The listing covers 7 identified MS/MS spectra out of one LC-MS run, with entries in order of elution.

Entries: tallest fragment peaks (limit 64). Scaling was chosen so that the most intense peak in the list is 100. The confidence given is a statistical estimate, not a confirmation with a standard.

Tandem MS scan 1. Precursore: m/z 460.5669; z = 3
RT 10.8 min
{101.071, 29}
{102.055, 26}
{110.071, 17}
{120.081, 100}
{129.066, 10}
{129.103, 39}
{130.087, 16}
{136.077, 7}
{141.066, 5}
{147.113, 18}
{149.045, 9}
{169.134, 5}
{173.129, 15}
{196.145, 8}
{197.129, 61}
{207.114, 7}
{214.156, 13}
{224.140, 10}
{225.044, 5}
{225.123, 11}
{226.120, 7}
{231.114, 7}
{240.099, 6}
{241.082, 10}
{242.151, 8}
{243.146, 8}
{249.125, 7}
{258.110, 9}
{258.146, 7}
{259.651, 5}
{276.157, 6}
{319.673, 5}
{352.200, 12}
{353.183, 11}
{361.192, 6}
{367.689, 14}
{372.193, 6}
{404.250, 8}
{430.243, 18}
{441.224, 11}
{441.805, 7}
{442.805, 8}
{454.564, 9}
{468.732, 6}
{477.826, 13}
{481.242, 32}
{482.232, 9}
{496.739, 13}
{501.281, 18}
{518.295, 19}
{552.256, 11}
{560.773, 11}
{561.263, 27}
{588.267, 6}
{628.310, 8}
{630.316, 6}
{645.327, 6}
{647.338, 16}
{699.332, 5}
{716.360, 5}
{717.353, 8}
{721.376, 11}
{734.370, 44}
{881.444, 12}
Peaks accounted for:
101.071 a1+
102.055 imm. E
120.081 imm. F
129.103 y1-H2O+
130.087 y1-NH3+
147.113 y1+
214.156 a2+
224.140 b2-H2O+
225.123 b2-NH3+
240.099 int(QE-H2O)
242.151 b2+
243.146 int(NK)
258.110 int(QE)
258.146 y2-H2O+
259.651 y4++
276.157 y2+
352.200 b3-H2O+
353.183 b3-NH3+
367.689 y6++
404.250 y3+
441.224 y7++
454.564 prec-H2O+++
481.242 b4-H2O+
496.739 y8-H2O++
518.295 y4+
560.773 y9-H2O++
561.263 y9-NH3++
628.310 b5-H2O+
630.316 y5-NH3+
647.338 y5+
716.360 y6-H2O+
734.370 y6+
881.444 y7+
Assignment: QLQEFSENKEK 99%
Elemental formula: C59H94N16O22 | Theoretical neutral mass: 1378.6729 Da | Precursor error: +4.4 ppm | Intensity explained: 64%

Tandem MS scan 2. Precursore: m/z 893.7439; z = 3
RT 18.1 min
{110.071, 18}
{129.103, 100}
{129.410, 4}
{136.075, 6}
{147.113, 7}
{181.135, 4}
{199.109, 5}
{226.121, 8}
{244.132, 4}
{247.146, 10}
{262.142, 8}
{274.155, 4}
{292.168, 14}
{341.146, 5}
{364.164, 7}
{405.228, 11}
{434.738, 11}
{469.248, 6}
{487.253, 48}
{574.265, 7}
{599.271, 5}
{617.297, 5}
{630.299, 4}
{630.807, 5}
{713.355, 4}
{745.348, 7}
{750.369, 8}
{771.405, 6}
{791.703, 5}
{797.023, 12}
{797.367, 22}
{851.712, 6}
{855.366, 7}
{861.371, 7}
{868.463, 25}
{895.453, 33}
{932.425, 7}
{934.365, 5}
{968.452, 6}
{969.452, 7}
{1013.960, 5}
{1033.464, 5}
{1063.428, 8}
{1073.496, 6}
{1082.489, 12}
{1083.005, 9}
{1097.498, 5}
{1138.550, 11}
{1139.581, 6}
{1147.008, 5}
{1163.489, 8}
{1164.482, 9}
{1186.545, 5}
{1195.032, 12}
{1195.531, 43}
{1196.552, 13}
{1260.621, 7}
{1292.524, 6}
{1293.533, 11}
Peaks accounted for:
110.071 imm. H
129.103 y1-H2O+
136.075 imm. Y
147.113 y1+
244.132 y4++
262.142 y2+
274.155 b2-H2O+
292.168 b2+
341.146 int(PQD)
364.164 y6-H2O++
469.248 y4-H2O+
487.253 y4+
599.271 y5-NH3+
630.299 b10++
745.348 y6+
750.369 b12-NH3++
1163.489 y10+
1164.482 y10+ isotope
1292.524 y11+
Assignment: KYPEHYAEQLKETSDDEEPQDK 90%
Elemental formula: C115H171N29O45 | Theoretical neutral mass: 2678.1984 Da | Precursor error: +4.3 ppm | Intensity explained: 42%

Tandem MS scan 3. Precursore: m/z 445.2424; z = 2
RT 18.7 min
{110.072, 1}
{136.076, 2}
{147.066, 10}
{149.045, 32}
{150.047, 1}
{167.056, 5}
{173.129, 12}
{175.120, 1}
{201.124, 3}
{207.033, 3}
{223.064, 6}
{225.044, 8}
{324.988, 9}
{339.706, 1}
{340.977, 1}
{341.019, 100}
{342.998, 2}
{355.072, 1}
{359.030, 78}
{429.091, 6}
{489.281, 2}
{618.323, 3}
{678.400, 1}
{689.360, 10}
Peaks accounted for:
173.129 a2+
175.120 y1+
201.124 b2+
489.281 y4+
618.323 y5+
689.360 y6+
Assignment: SLAENLSR 90%
Elemental formula: C36H64N12O14 | Theoretical neutral mass: 888.4665 Da | Precursor error: +4.2 ppm | Intensity explained: 10%

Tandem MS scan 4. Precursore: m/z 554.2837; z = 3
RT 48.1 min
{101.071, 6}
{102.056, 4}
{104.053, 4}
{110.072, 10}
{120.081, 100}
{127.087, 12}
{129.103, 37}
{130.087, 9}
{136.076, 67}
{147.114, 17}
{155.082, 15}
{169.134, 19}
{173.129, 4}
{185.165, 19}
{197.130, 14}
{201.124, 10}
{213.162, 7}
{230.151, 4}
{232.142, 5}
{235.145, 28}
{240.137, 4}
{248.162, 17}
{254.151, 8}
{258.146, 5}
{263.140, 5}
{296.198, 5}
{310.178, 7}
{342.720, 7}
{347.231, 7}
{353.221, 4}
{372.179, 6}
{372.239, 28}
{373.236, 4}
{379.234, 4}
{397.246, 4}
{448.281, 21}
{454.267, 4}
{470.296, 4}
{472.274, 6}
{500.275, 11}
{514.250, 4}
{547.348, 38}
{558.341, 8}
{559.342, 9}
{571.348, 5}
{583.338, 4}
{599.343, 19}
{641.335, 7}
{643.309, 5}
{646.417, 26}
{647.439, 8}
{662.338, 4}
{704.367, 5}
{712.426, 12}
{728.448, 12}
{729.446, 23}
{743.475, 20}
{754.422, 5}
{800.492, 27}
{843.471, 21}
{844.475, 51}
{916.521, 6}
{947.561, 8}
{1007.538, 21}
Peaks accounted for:
104.053 imm. M
129.103 y1-H2O+
130.087 y1-NH3+
136.076 imm. Y
147.114 y1+
310.178 y2+
641.335 y5+
643.309 b6+
754.422 y6+
Assignment: KDIDNGYTLSLMYK 90%
Elemental formula: C74H117N17O24S | Theoretical neutral mass: 1659.8178 Da | Precursor error: +6.9 ppm | Intensity explained: 18%

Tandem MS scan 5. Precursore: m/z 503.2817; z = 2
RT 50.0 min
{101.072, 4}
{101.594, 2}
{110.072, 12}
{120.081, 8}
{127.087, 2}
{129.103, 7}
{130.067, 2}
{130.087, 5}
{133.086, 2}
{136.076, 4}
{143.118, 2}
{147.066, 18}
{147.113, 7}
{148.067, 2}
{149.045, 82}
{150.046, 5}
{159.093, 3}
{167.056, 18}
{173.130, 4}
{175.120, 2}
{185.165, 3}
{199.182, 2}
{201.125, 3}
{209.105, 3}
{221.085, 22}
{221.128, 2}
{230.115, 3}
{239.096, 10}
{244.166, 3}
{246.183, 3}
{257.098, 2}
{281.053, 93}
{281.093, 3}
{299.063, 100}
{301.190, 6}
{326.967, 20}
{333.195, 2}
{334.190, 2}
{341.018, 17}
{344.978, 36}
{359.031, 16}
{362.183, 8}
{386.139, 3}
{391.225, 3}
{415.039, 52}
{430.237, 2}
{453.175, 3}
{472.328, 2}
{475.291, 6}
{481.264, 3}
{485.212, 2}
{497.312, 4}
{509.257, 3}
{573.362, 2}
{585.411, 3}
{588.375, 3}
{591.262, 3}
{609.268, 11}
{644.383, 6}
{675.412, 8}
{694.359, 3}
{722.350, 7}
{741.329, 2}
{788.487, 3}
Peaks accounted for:
101.072 imm. Q
110.072 imm. H
120.081 imm. F
129.103 y1-H2O+
130.087 y1-NH3+
147.113 y1+
244.166 y2+
301.190 y3+
334.190 a3+
362.183 b3+
391.225 y7++
430.237 b8++
497.312 y5+
509.257 b4+
644.383 y6+
Assignment: (-17.03)-QLHFPVGPK 90%
Elemental formula: C49H72N12O11 | Theoretical neutral mass: 1004.5444 Da | Precursor error: +4.5 ppm | Intensity explained: 12%

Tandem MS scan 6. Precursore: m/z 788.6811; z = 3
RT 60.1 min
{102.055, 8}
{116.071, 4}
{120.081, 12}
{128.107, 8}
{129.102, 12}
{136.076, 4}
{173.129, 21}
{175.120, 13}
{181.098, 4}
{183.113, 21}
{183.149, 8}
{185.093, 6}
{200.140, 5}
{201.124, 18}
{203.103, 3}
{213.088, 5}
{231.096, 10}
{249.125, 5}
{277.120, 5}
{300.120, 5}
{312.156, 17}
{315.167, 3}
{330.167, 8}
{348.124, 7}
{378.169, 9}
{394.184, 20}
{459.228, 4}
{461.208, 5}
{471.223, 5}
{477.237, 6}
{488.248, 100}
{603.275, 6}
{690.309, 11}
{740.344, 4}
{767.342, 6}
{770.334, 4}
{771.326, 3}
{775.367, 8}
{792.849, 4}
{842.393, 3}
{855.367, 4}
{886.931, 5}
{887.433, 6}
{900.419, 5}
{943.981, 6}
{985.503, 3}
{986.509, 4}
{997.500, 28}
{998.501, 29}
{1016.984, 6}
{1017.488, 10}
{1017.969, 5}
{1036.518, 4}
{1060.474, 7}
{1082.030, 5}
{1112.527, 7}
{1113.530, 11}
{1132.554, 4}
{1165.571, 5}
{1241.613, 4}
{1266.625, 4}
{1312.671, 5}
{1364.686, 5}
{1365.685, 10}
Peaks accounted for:
102.055 imm. E
120.081 imm. F
175.120 y1+
181.098 y3++
740.344 y6+
767.342 prec-CH4SO+++
792.849 y13++
842.393 y14++
855.367 y7+
1060.474 y18++
Assignment: M(+15.99)PSSFDVTERDLDDMTFGER 90%
Elemental formula: C98H150N26O38S2 | Theoretical neutral mass: 2363.0046 Da | Precursor error: +7.1 ppm | Intensity explained: 11%

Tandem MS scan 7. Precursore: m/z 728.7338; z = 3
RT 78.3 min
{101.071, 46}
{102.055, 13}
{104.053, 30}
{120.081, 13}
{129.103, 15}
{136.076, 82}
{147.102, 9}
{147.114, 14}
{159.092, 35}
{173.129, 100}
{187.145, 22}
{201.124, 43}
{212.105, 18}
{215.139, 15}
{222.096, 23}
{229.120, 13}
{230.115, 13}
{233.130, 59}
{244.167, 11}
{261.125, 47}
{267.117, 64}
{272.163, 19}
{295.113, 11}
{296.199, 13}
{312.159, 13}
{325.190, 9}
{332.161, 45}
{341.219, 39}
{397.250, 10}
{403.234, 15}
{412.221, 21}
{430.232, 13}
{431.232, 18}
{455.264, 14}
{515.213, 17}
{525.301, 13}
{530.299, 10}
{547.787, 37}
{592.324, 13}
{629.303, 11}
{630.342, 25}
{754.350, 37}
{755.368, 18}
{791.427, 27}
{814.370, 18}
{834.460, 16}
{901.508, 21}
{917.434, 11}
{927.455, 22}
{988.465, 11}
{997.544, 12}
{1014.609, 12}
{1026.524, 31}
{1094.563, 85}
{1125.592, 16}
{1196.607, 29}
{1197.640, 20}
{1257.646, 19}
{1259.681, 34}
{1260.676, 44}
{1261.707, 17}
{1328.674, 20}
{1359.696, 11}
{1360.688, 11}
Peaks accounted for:
101.071 imm. Q
102.055 imm. E
129.103 y1-H2O+
136.076 imm. Y
147.114 y1+
173.129 a2+
201.124 b2+
244.167 y2+
272.163 int(SIA)
312.159 b3-NH3+
332.161 int(AYP)
341.219 y3+
412.221 b4-H2O+
430.232 b4+
455.264 y4+
525.301 b5-H2O+
547.787 y9++
592.324 y5+
834.460 y7+
1094.563 y9+
1257.646 y10+
1328.674 y11+
Assignment: SLQTLLSIAYPYELHNPPK 99%
Elemental formula: C102H158N24O29 | Theoretical neutral mass: 2183.1627 Da | Precursor error: +7.7 ppm | Intensity explained: 43%

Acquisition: Source organism: Saccharomyces cerevisiae. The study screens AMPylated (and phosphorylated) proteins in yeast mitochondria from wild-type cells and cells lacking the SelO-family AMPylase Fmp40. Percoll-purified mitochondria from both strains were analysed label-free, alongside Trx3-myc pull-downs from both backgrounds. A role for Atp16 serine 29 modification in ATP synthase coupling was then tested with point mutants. Digestion enzyme: trypsin. Frag. method: HCD.